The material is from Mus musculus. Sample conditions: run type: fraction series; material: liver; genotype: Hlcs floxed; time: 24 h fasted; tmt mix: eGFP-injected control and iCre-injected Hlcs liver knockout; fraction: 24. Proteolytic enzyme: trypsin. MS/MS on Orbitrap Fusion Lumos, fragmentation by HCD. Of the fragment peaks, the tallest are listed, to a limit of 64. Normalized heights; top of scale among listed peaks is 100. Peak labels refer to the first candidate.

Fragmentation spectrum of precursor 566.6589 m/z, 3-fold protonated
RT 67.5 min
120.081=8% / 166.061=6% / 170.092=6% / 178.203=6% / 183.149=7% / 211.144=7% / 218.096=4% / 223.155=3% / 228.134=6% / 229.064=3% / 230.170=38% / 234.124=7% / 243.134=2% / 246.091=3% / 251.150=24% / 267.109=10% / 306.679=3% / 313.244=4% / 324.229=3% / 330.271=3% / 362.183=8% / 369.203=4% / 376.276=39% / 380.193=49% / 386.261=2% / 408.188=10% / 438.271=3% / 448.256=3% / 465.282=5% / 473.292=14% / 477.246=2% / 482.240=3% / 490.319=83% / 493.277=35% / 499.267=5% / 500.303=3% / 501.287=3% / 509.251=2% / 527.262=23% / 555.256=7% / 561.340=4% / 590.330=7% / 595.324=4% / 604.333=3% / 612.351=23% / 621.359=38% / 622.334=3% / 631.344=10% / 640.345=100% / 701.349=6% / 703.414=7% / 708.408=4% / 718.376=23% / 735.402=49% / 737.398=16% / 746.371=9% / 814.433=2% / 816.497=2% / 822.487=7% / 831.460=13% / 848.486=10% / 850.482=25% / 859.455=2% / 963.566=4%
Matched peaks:
| m/z | ion |
|---|---|
| 120.081 | imm(F) |
| 183.149 | PL-CO internal |
| 211.144 | PL internal |
| 218.096 | NM-CO internal |
| 223.155 | a(2) |
| 228.134 | LN internal |
| 230.170 | intact tag |
| 243.134 | EL internal |
| 246.091 | NM internal |
| 251.150 | b(2) |
| 267.109 | HE internal |
| 324.229 | PLL internal |
| 362.183 | b(3)-H2O |
| 369.203 | b(6)^2+ |
| 376.276 | y(1) |
| 380.193 | b(3) |
| 438.271 | PLLN internal |
| 465.282 | a(4) |
| 473.292 | y(2)-NH3 |
| 490.319 | y(2) |
| 493.277 | b(4) |
| 527.262 | HELF internal |
| 604.333 | y(3)-NH3 |
| 612.351 | a(5) |
| 621.359 | y(3) |
| 622.334 | b(5)-H2O |
| 640.345 | b(5) |
| 718.376 | y(4)-NH3 |
| 735.402 | y(4) |
| 737.398 | b(6) |
| 822.487 | a(7) |
| 831.460 | y(5)-NH3 |
| 848.486 | y(5) |
| 850.482 | b(7) |
| 963.566 | b(8) |
Putative peptide: IHELFPLLNMNK(tmt) (99%)
Mods: a TMT 6/10/11-plex tag on K12
Elemental formula: C76[13C]4H129N18[15N]O19S
Monoisotopic mass: 1696.9537 Da
Matched intensity: 84%
Bond coverage: 10 of 11
Protein match: Dimethylglycine dehydrogenase, mitochondrial (Dmgdh, Q9DBT9)
Species: Mus musculus
Precursor neutral mass: 1696.955 Da
Residues the ladder does not order: I1-H2